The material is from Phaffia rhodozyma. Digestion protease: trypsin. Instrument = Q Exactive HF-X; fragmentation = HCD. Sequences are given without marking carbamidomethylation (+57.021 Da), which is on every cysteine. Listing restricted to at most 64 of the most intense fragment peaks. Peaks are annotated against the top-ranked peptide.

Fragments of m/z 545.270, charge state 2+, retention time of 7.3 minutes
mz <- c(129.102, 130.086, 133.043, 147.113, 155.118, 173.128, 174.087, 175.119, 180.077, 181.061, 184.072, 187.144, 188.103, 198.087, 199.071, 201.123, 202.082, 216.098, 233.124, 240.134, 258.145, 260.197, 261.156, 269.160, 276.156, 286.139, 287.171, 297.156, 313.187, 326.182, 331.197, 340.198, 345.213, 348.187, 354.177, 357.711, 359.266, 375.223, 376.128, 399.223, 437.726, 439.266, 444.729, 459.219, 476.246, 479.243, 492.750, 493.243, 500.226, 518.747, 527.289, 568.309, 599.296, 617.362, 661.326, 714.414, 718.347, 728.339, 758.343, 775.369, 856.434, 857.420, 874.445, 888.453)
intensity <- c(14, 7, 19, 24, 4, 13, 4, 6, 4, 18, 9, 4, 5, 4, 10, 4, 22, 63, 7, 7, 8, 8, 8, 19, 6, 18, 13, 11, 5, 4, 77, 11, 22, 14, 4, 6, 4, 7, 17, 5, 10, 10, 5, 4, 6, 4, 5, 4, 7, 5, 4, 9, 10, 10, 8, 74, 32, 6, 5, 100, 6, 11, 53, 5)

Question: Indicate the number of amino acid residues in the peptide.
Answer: 13 amino acid residues.

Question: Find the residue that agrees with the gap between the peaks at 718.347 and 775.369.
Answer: Measured gap 57.022 versus residue mass 57.021: a match to glycine (G).

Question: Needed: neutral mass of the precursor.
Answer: That works out to 1088.525 Da: (m/z − 1.00728) × 2.

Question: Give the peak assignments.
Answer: 147.113 [y1 +K], 261.156 [y3 +GG], 348.187 [y4 +S], 476.246 [y5 +Q], 661.326 [y7 +GQ], 718.347 [y8 +G], 775.369 [y9 +G], 888.453 [y10 +L], 444.729 [y10++], 202.082 [b3 +GGS], 129.102 [y1-H2O], 130.086 [y1-NH3], 459.219 [y5-NH3], 758.343 [y9-NH3], 479.243 [y11-H2O++], 184.072 [b3-H2O], 297.156 [b4-H2O], 354.177 [b5-H2O], 174.087 [a3], 240.134 [int(GSL-H2O)], 258.145 [int(GSL)]

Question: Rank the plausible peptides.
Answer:
  GGSLGGGQQSGGK (prob. 99%)

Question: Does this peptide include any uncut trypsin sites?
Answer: There are none.

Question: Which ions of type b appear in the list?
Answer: b3.

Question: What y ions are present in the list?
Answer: y1, y3, y4, y5, y7, y8, y9 and y10.

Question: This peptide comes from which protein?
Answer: Ran protein binding protein (A0A0F7SEL9), residues 501 to 513.